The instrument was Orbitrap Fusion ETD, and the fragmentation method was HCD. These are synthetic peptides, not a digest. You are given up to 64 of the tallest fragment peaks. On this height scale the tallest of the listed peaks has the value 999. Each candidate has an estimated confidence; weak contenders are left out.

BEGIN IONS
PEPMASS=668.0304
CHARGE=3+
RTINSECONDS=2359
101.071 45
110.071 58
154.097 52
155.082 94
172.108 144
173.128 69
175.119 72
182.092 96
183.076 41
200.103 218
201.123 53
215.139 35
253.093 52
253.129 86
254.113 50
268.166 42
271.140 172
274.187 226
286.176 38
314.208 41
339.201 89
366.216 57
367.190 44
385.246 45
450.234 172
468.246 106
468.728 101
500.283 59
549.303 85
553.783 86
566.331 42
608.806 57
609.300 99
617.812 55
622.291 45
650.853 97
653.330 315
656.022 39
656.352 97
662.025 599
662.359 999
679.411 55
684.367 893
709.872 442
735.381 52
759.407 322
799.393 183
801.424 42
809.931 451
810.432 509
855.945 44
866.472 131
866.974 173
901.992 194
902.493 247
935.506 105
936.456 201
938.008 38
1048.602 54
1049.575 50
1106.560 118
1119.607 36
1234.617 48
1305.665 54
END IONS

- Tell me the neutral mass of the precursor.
  Taking the proton mass 1.00728 off the m/z and then multiplying by 3 gives 2001.069 Da.

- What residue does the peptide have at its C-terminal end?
  R, that is, arginine.

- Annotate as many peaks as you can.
  175.119 → y1
274.187 → y2
500.283 → y4
684.367 → y6
799.393 → y7
936.456 → y8
468.728 → y8^2
1106.560 → y10
553.783 → y10^2
1234.617 → y11
617.812 → y11^2
1305.665 → y12
653.330 → y12^2
709.872 → y13^2
759.407 → y14^2
809.931 → y15^2
866.472 → y16^2
901.992 → y17^2
200.103 → b2
271.140 → b3
608.806 → y11-H2O^2
609.300 → y11-NH3^2
801.424 → y15-NH3^2
182.092 → b2-H2O
183.076 → b2-NH3
253.129 → b3-H2O
254.113 → b3-NH3
366.216 → b4-H2O
468.246 → b5-NH3
566.331 → b6-H2O
679.411 → b7-H2O
650.853 → b13-H2O^2
855.945 → b17-H2O^2
101.071 → a1
172.108 → a2
662.025 → prec-H2O^3
662.359 → prec-NH3^3
173.128 → internal-TV-CO
201.123 → internal-TV
215.139 → internal-LT
253.093 → internal-HD
268.166 → internal-ALT-H2O
286.176 → internal-ALT
314.208 → internal-LTV
385.246 → internal-ALTV
110.071 → imm(H)
810.432 → y15^2 isotope
866.974 → y16^2 isotope
902.493 → y17^2 isotope

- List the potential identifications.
  QAALTVLAQGLHDPSPEVR (0.99)

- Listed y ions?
  y1, y2, y4, y6, y7, y8, y10, y11, y12, y13, y14, y15, y16 and y17.

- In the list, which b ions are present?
  b2 and b3.